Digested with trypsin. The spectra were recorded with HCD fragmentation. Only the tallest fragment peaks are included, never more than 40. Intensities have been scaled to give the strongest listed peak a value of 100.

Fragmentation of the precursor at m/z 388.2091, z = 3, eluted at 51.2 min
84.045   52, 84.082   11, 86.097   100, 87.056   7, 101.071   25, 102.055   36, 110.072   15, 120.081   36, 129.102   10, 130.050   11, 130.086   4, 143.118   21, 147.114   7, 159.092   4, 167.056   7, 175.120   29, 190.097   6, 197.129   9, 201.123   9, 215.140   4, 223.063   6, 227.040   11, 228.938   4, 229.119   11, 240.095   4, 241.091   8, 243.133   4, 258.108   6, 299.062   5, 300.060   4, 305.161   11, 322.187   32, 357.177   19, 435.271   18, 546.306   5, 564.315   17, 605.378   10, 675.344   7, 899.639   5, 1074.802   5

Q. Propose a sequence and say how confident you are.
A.
1. VEQLEEIFR | 99%

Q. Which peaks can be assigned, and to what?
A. {"y1": 175.12, "y2": 322.19, "y3": 435.27, "y4": 564.32, "b2": 229.12, "b3": 357.18, "y2-17": 305.16, "y4-18": 546.31, "y5-18": 675.34, "a2": 201.12, "int LE-28": 215.14, "int LE": 243.13, "int EQ": 258.11, "imm E-18": 84.05, "imm L/I": 86.10, "imm Q": 101.07, "imm E": 102.06, "imm F": 120.08}

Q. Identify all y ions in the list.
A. y1, y2, y3 and y4.

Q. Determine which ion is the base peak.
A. Peak m/z 86.097 -> imm L/I: the immonium ion of leucine or isoleucine.

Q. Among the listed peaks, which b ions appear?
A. b2 and b3.

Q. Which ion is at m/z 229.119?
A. m/z 229.119 = b2; the first 2 residues (VE), charge 1+.